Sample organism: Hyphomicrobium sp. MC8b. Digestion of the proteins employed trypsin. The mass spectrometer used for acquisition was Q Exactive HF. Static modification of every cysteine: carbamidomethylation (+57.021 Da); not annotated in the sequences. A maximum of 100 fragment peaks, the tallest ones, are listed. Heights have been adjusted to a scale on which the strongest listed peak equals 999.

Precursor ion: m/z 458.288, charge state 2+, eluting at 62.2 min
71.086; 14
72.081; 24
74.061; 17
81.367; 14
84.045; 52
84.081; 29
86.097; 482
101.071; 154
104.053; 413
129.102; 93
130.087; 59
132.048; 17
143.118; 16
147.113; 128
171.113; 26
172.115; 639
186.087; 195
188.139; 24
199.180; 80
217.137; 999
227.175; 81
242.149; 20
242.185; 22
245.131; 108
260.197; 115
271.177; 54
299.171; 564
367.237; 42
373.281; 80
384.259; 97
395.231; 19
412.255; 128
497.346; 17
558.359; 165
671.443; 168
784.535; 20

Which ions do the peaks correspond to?
mz,ion
147.11,y1+
260.20,y2+
373.28,y3+
558.36,y5+
671.44,y6+
784.54,y7+
245.13,b2+
129.10,y1-H2O+
130.09,y1-NH3+
242.19,y2-H2O+
384.26,y7-NH3++
217.14,a2+
143.12,int IG-CO
171.11,int IG
186.09,int GQ
199.18,int II-CO
227.18,int II
242.15,int QI
299.17,int IGQ
412.26,int IIGQ
84.05,Q-NH3 immonium
84.08,K-NH3 immonium
86.10,L/I immonium
101.07,Q immonium
104.05,M immonium

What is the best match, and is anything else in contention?
MIIGQILK
Posterior probability: 99%
Could also be: none in contention

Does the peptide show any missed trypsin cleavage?
It has none.

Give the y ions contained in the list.
y1, y2, y3, y5, y6 and y7.

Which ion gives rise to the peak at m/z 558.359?
The peak at m/z 558.359 comes from y5+, that is, the last 5 residues (GQILK), charge 1+.